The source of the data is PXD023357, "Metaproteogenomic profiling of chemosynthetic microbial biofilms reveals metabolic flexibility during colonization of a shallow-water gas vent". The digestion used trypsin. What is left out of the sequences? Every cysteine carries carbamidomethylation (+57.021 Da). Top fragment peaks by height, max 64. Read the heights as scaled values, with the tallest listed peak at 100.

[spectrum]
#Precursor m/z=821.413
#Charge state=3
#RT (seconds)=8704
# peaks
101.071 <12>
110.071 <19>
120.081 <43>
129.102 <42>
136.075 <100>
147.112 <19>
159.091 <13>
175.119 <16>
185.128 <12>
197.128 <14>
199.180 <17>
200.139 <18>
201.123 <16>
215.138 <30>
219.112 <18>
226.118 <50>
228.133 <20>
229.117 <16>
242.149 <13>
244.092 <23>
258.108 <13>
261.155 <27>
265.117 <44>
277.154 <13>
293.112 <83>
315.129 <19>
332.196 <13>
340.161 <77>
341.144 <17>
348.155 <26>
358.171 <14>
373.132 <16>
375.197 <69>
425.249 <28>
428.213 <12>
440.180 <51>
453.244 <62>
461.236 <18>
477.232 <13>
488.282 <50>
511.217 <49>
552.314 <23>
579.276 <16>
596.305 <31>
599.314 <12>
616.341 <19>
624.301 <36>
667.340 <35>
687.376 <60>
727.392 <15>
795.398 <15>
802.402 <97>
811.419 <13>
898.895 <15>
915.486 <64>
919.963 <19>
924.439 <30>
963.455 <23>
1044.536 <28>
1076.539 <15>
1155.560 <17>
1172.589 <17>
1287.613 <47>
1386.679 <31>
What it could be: none found
Precursor neutral mass: 2461.217 Da